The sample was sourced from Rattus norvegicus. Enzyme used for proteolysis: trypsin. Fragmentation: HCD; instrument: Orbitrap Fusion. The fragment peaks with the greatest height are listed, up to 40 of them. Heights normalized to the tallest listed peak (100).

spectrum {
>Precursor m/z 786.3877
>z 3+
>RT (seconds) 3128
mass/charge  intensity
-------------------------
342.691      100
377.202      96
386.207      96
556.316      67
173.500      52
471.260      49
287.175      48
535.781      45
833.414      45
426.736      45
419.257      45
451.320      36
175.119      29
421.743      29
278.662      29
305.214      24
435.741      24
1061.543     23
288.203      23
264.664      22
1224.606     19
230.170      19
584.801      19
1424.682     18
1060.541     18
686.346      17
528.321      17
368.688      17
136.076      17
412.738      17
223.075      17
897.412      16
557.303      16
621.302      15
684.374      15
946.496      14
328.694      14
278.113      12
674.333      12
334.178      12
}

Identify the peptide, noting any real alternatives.
[TMTpro]-NHQSVAEYNIFEGM[Oxidation]ELR (0.99)

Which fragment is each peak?
136.076 [imm Y] | 175.119 [y_1] | 278.113 [internal-YN] | 278.662 [b_2²⁺] | 288.203 [y_2] | 305.214 [whole tag] | 334.178 [b_3-NH3²⁺] | 342.691 [b_3²⁺] | 377.202 [b_4-H2O²⁺] | 386.207 [b_4²⁺] | 419.257 [b_1] | 426.736 [b_5-H2O²⁺] | 435.741 [b_5²⁺] | 471.260 [b_6²⁺] | 528.321 [a_2] | 535.781 [b_7²⁺] | 556.316 [b_2] | 557.303 [y_5-CH4SO] | 621.302 [y_5] | 674.333 [b_9²⁺] | 684.374 [b_3] | 686.346 [y_6-CH4SO] | 833.414 [y_7-CH4SO] | 897.412 [y_7] | 946.496 [y_8-CH4SO] | 1060.541 [y_9-CH4SO] | 1061.543 [y_9-CH4SO isotope]